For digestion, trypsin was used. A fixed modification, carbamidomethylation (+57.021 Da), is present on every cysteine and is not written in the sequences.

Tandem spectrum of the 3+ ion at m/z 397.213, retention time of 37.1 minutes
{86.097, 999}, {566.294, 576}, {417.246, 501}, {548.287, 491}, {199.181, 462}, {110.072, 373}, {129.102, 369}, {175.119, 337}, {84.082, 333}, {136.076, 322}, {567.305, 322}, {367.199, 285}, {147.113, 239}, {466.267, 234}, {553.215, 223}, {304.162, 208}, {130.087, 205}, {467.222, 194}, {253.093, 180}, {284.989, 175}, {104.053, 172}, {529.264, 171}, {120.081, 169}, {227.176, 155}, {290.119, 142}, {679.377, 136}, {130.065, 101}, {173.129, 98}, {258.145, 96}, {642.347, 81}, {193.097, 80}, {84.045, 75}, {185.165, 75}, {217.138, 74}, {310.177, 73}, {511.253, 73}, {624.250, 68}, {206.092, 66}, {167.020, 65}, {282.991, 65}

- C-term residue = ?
  Arginine, R.

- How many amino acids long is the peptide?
  Its length is 10 residues.

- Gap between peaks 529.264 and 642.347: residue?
  The gap is 113.083, which matches leucine or isoleucine (L/I), residue mass 113.084.

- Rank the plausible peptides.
  AKAEEIMLER
Probability: 99%

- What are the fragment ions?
  y1 175.119
y2 304.162
y3 417.246
y4 548.287
b5 529.264
b6 642.347
b5-18 511.253
Imm-E-18 84.045
Imm-K-17 84.082
Imm-L/I 86.097
Imm-M 104.053
Probable co-eluting peptide: HDWNATVGYK [z=3] - y1 147.113, b2 253.093, y2 310.177, y3 367.199, y4 466.267, b4 553.215, b5 624.250